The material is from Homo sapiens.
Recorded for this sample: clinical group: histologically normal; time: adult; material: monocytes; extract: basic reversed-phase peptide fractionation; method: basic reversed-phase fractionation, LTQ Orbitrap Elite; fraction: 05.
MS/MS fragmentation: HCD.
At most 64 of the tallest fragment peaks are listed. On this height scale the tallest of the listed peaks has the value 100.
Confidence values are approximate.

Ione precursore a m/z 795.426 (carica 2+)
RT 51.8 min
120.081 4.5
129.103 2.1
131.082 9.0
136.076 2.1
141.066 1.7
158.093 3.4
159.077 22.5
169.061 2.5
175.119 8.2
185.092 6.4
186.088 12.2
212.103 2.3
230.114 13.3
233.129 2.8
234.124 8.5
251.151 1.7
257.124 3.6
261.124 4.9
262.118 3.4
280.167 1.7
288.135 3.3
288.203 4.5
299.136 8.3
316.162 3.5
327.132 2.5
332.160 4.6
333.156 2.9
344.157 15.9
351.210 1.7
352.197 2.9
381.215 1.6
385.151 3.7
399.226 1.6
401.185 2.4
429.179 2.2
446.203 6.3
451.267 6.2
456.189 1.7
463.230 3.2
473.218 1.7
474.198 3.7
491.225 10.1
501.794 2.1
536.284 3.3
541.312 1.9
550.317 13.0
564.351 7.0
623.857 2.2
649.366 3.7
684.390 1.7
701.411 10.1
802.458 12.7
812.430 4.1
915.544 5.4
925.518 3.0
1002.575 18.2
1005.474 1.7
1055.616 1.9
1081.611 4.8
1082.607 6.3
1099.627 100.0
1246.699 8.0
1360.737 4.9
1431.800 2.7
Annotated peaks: y1 +R at 175.119; y2 +I at 288.203; y3 +Y at 451.267; y4 +L at 564.351; y5 +H at 701.411; y6 +T at 802.458; y7 +L at 915.544; y8 +S at 1002.575; y8²⁺ at 501.794; y9 +P at 1099.627; y9²⁺ at 550.317; y10 +F at 1246.699; y10²⁺ at 623.857; y11 +N at 1360.737; b2 +SA at 159.077; b3 +A at 230.114; b4 +N at 344.157; b5 +F at 491.225; y1-NH3 at 158.093; y5-NH3 at 684.390; y9-H2O at 1081.611; y9-NH3 at 1082.607; y9-H2O²⁺ at 541.312; b2-H2O at 141.066; b3-H2O at 212.103; b4-NH3 at 327.132; b5-H2O at 473.218; b5-NH3 at 474.198; a2 at 131.082; a4 at 316.162; a5 at 463.230; int(PS) at 185.092; int(AN) at 186.088; int(NF-CO) at 234.124; int(HL) at 251.151; int(AAN) at 257.124; int(NF) at 262.118; int(FPS) at 332.160; int(ANF) at 333.156; int(LTH) at 352.197; int(PSLT) at 399.226; int(NFPS) at 446.203; int(PSLTH) at 536.284; int(PSLTHL) at 649.366; imm F at 120.081; imm Y at 136.076
Proposed peptide: SAANFPSLTHLYIR
Assignment confidence: 99%
Molecular formula: C73H112N20O20; Monoisotopic mass: 1588.8362 Da; Bonds covered: 12 of 13; From protein: CD180 antigen (CD180, Q99467); Position in protein: 340-353; Observed mass: 1588.837 Da; Order not shown by the fragments: S1-A2